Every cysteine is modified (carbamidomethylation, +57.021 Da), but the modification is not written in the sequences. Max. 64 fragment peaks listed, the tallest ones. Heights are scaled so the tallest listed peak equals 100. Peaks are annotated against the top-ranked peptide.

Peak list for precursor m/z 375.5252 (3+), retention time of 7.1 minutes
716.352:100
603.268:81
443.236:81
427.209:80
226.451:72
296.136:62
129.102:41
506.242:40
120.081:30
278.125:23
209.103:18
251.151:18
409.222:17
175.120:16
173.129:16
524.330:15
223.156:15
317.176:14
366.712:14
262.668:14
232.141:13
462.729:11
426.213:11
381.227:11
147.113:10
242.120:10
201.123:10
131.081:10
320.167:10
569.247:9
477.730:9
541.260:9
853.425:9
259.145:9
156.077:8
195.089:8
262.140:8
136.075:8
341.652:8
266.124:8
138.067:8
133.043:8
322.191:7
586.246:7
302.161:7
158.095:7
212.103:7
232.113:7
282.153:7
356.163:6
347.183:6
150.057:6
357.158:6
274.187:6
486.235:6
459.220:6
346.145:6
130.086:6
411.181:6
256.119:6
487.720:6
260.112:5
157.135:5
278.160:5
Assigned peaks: 175.120 y1 | 232.141 y2 | 443.236 y4 | 603.268 y5 | 716.352 y6 | 427.209 y7++ | 462.729 y8++ | 506.242 y9++ | 201.123 b2 | 409.222 b4 | 158.095 y1-NH3 | 426.213 y4-NH3 | 586.246 y5-NH3 | 173.129 a2 | 381.227 a4 | 209.103 internal AH | 212.103 internal PN | 223.156 internal HL-CO | 251.151 internal HL | 278.125 internal SAH-H2O | 296.136 internal SAH | 322.191 internal AHL | 411.181 internal HLC | 133.043 imm(C(cam))
Peptide call: LSAHLCPNGR (0.99)
Modified residues: only the fixed ones | Elemental formula: C46H77N17O14S | Source protein: Fibrillin-1 (FBN1, P35555) | Termini: one end was not made by the enzyme | Order not fixed by the main ion series: P7-N8

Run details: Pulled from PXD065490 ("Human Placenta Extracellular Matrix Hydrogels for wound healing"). Taxonomy: Homo sapiens. The proteins underwent trypsin digestion. Spectra from Orbitrap Exploris 480.